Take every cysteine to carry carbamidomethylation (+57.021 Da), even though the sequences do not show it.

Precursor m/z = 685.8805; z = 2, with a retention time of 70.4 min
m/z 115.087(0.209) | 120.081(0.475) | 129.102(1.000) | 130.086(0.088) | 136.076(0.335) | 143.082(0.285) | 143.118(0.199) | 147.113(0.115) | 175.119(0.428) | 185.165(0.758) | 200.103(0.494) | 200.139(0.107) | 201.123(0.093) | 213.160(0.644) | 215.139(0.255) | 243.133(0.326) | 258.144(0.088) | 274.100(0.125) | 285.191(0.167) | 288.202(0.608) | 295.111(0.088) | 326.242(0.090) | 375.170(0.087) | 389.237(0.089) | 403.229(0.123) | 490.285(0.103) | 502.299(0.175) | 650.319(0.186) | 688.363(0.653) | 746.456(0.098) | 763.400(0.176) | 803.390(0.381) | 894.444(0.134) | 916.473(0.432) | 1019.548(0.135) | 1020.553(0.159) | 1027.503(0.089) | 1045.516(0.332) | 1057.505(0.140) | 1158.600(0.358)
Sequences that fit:
#1 LVLELDGEVVER	99%
PTMs: none; Elemental formula: C60H103N15O21; Calculated monoisotopic mass: 1369.7453 Da; Mass error: +0.8 ppm; Share of listed intensity explained: 47%; Bond coverage: 8 of 11; Precursor neutral mass: 1369.746 Da; Order taken from the database: L1-V2, G7-E8, V10-E11
Identified fragments:
175.119: y1
185.165: a2
213.160: b2
215.139: internal LE-CO
243.133: internal LE
326.242: b3
403.229: y3
502.299: y4
688.363: y6
803.390: y7
916.473: y8
1027.503: y9-H2O
1045.516: y9
1158.600: y10
Further peaks fit a co-eluting peptide: AAGLYMICTIEK (2+, m/z 685.35): b2 143.082, y1 147.113, b3 200.103, y3 389.237, y4 490.285, y5 650.319, y6 763.400, y7 894.444, y8 1057.505

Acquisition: The sample material stems from Hyphomicrobium sp. MC8b. Experimental condition: strain: MC8b; material: cells; medium: mineral minimal medium; time: exponential phase; genome: PRJEB40967. The protease used was trypsin. The instrument in this experiment was Q Exactive HF.